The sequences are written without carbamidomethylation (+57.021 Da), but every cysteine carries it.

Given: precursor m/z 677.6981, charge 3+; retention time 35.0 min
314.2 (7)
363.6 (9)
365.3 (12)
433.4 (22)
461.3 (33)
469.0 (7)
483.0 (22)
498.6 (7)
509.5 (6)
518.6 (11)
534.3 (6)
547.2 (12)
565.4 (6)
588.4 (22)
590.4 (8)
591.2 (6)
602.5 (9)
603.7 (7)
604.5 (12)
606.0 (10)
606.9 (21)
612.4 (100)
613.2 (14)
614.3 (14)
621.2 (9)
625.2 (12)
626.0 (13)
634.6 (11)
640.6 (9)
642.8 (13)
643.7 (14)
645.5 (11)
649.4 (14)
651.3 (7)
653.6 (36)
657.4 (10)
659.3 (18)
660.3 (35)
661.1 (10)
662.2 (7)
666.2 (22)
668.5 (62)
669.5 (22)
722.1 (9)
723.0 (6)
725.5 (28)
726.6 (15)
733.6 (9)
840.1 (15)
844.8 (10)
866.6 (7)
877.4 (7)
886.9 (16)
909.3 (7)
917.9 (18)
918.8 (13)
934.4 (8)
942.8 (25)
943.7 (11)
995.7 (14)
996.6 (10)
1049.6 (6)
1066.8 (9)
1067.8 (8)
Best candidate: GPSEGPSLGRGAVRNPPLNR
Estimated probability: 0.50
Lower-ranked matches: TLVFEQRKSDGVHTISIT (0.05)
Matched peaks under the best match:
498.6: b11²⁺
612.4: b7
613.2: b7 13C
725.5: b8
726.6: b8 13C
866.6: y7
995.7: b11
996.6: b11 13C
1049.6: b12-NH3
1066.8: b12
1067.8: b12 13C

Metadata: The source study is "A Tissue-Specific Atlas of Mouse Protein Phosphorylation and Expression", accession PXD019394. The analysed material came from Mus musculus. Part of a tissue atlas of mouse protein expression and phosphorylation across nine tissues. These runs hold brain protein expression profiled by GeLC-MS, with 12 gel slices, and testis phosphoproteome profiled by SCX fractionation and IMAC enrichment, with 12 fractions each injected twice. Sample conditions: run type: fraction series; material: brain; extract: whole proteome, in-gel tryptic digest; fraction: 9. Enzyme: trypsin. Data were collected with CID fragmentation on LTQ Orbitrap. Low-resolution MS/MS; allow 0.5 m/z on fragment masses.